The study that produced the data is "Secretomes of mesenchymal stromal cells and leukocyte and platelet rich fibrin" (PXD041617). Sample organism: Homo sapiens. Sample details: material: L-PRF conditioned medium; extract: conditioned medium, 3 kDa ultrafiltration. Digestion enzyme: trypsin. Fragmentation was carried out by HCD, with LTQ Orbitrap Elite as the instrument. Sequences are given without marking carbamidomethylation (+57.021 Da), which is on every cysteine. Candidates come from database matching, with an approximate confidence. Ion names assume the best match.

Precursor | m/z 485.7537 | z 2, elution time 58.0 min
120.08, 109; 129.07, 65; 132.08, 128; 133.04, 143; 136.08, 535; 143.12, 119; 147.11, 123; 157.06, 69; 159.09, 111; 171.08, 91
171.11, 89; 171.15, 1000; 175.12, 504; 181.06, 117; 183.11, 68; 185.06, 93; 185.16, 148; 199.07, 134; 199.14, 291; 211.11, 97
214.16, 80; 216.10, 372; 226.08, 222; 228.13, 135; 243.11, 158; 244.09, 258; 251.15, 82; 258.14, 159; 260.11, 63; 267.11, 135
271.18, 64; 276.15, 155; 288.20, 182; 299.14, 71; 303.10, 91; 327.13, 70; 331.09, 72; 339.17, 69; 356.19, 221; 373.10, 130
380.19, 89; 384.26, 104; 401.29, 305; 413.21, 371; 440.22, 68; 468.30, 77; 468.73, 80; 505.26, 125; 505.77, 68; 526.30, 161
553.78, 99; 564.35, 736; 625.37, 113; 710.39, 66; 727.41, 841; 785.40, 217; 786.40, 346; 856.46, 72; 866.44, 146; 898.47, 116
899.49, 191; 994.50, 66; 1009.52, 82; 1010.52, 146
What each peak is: 175.12 is y1 +R, 288.20 is y2 +L, 401.29 is y3 +L, 564.35 is y4 +Y, 727.41 is y5 +Y, 856.46 is y6 +E, 244.09 is b2 +NE, 271.18 is y2-NH3, 384.26 is y3-NH3, 710.39 is y5-NH3, 226.08 is b2-H2O, 216.10 is a2, 440.22 is internal YYL, 136.08 is imm(Y)
Top hit: NEYYLLR, 0.99
Mods: none
Calculated mass: 969.4920 Da
Error: +0.9 ppm
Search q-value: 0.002
Protein match: Coagulation factor XIII B chain (F13B, P05160)
Species: Homo sapiens
Observed mass: 969.493 Da
Cleavage: one end was not made by the enzyme
Order not shown by the fragments: none